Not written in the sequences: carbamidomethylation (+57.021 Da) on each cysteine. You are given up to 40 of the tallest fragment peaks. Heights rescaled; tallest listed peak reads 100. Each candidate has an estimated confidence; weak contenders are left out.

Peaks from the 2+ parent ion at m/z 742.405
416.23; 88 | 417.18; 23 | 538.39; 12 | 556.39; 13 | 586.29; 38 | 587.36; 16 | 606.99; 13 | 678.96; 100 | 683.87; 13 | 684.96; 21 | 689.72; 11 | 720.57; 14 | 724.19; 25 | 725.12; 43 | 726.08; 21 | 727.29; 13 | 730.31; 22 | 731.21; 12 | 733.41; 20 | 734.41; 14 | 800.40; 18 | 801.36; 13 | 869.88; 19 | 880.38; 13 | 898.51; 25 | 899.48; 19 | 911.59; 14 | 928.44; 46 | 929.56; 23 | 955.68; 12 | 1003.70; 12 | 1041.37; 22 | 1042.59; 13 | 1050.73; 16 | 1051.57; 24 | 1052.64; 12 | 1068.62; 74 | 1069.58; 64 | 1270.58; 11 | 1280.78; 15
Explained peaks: {"416.23": "y(4)", "586.29": "y(6) +GL", "800.40": "y(8) +DV", "928.44": "y(9) +Q", "556.39": "b(5)", "898.51": "b(8) +QDV", "1068.62": "b(10) +GL", "1280.78": "b(12) +PD", "538.39": "b(5)-H2O", "880.38": "b(8)-H2O", "1051.57": "b(10)-NH3", "733.41": "prec-H2O++", "417.18": "y(4) isotope", "587.36": "y(6) isotope", "929.56": "y(9) isotope", "1052.64": "b(10)-NH3 isotope"}
Plausible peptides: {"TLDLIQDVGLPDGK": "99%"}
Modified residues: none
Formula: C65H110N16O23
Bond coverage: 5 of 13
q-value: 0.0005
Neutral mass: 1482.795 Da
Order not fixed by the main ion series: T1-I5, D7-V8, G9-L10, P11-D12, G13-K14

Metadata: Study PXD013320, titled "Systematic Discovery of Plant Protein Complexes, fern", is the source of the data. Organism of origin: Ceratopteris richardii. Sample details: run type: fraction series; material: frond extract; extract: native extract, size exclusion chromatography. Enzyme: trypsin. Data acquired on Orbitrap Fusion. Fragments were measured at unit resolution, so match them within 0.5 m/z.